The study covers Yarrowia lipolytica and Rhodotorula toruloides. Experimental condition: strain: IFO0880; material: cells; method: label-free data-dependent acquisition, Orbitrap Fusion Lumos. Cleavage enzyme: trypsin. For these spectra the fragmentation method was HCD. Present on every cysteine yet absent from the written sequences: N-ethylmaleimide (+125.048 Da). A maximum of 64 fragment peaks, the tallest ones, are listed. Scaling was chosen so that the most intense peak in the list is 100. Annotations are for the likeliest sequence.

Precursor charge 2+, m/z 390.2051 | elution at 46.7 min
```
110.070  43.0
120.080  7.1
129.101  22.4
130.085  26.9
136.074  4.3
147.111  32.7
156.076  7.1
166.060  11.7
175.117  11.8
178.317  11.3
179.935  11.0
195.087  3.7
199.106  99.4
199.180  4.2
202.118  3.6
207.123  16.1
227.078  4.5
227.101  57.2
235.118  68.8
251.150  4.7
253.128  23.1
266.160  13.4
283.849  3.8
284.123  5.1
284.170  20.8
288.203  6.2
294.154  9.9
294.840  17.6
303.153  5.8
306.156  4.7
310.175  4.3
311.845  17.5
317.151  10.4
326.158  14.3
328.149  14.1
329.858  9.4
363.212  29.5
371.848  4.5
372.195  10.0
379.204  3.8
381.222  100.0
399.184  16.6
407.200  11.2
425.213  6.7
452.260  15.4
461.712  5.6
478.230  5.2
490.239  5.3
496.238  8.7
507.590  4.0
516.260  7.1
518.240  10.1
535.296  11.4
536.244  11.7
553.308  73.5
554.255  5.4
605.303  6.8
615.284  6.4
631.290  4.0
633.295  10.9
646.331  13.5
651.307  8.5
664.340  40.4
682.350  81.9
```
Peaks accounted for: 147.11 -> y1 +K, 284.17 -> y2 +H, 381.22 -> y3 +P, 452.26 -> y4 +A, 553.31 -> y5 +T, 682.35 -> y6 +E, 227.10 -> b2 +PE, 328.15 -> b3 +T, 399.18 -> b4 +A, 496.24 -> b5 +P, 633.30 -> b6 +H, 317.15 -> b6²⁺, 129.10 -> y1-H2O, 130.09 -> y1-NH3, 266.16 -> y2-H2O, 363.21 -> y3-H2O, 535.30 -> y5-H2O, 664.34 -> y6-H2O, 478.23 -> b5-H2O, 615.28 -> b6-H2O, 199.11 -> a2, 605.30 -> a6, 207.12 -> internal PH-CO, 235.12 -> internal PH, 306.16 -> internal APH, 407.20 -> internal TAPH, 110.07 -> H immonium
Best candidate: PETAPHK (confident, 99%)
Modifications: none; Monoisotopic mass: 778.3974 Da; Precursor mass error: -2.2 ppm; Intensity explained: 74%; Backbone bonds with an ion: 6 of 6; Peptide ends: one end was not made by the enzyme; Order not shown by the fragments: none